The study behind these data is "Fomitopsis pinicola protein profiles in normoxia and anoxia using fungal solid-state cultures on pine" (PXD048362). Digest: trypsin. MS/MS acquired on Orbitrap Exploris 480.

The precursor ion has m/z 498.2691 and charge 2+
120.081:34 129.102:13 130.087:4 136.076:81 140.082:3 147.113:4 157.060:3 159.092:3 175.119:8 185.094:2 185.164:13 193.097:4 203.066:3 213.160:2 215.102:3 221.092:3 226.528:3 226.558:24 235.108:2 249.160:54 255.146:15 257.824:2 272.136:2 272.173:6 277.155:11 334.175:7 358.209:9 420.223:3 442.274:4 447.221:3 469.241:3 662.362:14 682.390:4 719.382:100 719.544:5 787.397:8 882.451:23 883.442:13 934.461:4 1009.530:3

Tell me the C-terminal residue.
Arginine [R].

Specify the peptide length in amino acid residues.
Length: 9 residues.

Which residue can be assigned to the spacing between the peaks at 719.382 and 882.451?
The difference is 163.069, which corresponds to tyrosine (Y), residue mass 163.063.

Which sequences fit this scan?
LYGYGGLPR (99%)

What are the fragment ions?
136.076 immonium Y
175.119 y1
193.097 int(YG-CO)
221.092 int(YG)
249.160 a2
255.146 y2-NH3
272.173 y2
277.155 b2
334.175 b3
442.274 y4
662.362 y6
719.382 y7
882.451 y8

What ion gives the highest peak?
The ion y7 accounts for m/z 719.382: the last 7 residues (GYGGLPR), charge 1+.

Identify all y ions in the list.
y1, y2, y4, y6, y7 and y8.

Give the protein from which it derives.
Aldolase (DAEQUDRAFT_767373, A0A165NM67, Daedalea quercina), residues 300 to 308; the same sequence is also encoded elsewhere (other genes: 1).